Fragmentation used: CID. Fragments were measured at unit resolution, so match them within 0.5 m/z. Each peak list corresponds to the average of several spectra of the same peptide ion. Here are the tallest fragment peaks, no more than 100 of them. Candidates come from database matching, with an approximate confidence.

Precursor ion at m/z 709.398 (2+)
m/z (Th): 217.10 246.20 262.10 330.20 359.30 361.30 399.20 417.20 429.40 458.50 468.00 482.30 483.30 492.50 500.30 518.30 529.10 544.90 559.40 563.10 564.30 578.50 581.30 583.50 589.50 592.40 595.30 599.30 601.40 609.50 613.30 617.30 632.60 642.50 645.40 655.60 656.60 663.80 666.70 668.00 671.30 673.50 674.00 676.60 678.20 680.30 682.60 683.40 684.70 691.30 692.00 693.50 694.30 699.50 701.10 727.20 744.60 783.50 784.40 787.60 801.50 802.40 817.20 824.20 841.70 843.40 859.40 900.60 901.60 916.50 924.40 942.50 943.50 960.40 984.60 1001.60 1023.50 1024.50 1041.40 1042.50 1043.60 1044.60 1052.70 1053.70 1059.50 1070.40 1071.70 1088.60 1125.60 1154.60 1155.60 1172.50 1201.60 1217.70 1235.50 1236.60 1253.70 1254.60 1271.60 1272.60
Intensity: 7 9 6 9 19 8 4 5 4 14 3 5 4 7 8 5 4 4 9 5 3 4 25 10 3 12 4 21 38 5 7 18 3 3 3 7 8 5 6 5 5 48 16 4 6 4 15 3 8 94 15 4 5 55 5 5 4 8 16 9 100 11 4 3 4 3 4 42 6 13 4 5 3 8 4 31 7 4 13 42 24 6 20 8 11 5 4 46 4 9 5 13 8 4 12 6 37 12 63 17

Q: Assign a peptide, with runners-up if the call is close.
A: SELSTVQNTVLVK, 0.99

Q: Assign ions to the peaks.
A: 246.20 [y2+], 359.30 [y3+], 458.50 [y4+], 559.40 [y5+], 673.50 [y6+], 801.50 [y7+], 900.60 [y8+], 1001.60 [y9+], 1088.60 [y10+], 601.40 [y11++], 217.10 [b2+], 330.20 [b3+], 417.20 [b4+], 518.30 [b5+], 617.30 [b6+], 859.40 [b8+], 960.40 [b9+], 1059.50 [b10+], 1172.50 [b11+], 1271.60 [b12+], 783.50 [y7-H2O+], 784.40 [y7-NH3+], 984.60 [y9-NH3+], 1071.70 [y10-NH3+], 592.40 [y11-H2O++], 399.20 [b4-H2O+], 500.30 [b5-H2O+], 599.30 [b6-H2O+], 942.50 [b9-H2O+], 1042.50 [b10-NH3+], 1154.60 [b11-H2O+], 1253.70 [b12-H2O+], 802.40 [y7+ isotope], 901.60 [y8+ isotope], 1043.60 [b10-NH3+ isotope], 1254.60 [b12-H2O+ isotope], 1272.60 [b12+ isotope]